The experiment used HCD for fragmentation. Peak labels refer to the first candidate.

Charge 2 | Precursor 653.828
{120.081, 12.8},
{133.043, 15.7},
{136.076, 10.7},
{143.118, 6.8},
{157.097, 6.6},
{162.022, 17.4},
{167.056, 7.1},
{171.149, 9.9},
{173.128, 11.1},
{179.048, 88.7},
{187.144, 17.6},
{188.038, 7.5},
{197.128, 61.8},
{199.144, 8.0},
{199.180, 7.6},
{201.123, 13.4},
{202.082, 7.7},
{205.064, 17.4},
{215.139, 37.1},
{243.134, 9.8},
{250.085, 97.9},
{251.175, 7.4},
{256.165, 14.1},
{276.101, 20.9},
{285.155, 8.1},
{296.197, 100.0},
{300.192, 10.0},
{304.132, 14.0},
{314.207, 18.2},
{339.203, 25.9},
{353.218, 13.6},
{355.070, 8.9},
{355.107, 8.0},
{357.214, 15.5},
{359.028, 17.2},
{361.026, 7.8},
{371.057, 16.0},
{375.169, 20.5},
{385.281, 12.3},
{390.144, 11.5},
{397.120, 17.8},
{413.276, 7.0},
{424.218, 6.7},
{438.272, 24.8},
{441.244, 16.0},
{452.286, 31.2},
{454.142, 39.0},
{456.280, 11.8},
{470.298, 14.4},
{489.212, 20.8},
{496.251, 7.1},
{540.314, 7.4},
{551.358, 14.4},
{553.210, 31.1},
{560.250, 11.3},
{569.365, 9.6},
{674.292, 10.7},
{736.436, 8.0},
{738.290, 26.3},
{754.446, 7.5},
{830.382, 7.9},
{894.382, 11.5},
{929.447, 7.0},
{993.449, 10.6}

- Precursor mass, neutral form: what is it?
  1305.641 Da, from (m/z − 1.00728) × 2.

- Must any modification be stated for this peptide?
  Yes. On the peptide: oxidation on M11 and carbamidomethylation on C13.

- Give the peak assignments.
  179.048  y1+ +C(cam)
250.085  y2+ +A
397.120  y3+ +M(ox)
454.142  y4+ +G
553.210  y5+ +V
738.290  y7+ +GQ
894.382  y9+ +GV
993.449  y10+ +V
215.139  b2+ +IT
314.207  b3+ +V
413.276  b4+ +V
470.298  b5+ +G
569.365  b6+ +V
754.446  b8+ +GQ
390.144  y4-CH4SO+
489.212  y5-CH4SO+
674.292  y7-CH4SO+
830.382  y9-CH4SO+
929.447  y10-CH4SO+
197.128  b2-H2O+
296.197  b3-H2O+
452.286  b5-H2O+
551.358  b6-H2O+
736.436  b8-H2O+
187.144  a2+
385.281  a4+
157.097  int. VG
171.149  int. VV-CO
173.128  int. TV-CO
199.144  int. VV
201.123  int. TV
205.064  int. GM(ox)
256.165  int. VVG
276.101  int. GM(ox)A
285.155  int. VGQ
300.192  int. TVV
304.132  int. VGM(ox)
357.214  int. TVVG
375.169  int. VGM(ox)A
133.043  imm C(cam)

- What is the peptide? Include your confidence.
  {"ITVVGVGQVGM(ox)AC(cam)": 0.99}

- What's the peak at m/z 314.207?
  The ion b3+ accounts for m/z 314.207: the first 3 residues (ITV), charge 1+.

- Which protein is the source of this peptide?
  L-lactate dehydrogenase B chain (LDHB, P07195), residues 24 to 36.

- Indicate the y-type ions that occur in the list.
  y1, y2, y3, y4, y5, y7, y9 and y10.

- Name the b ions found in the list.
  b2, b3, b4, b5, b6 and b8.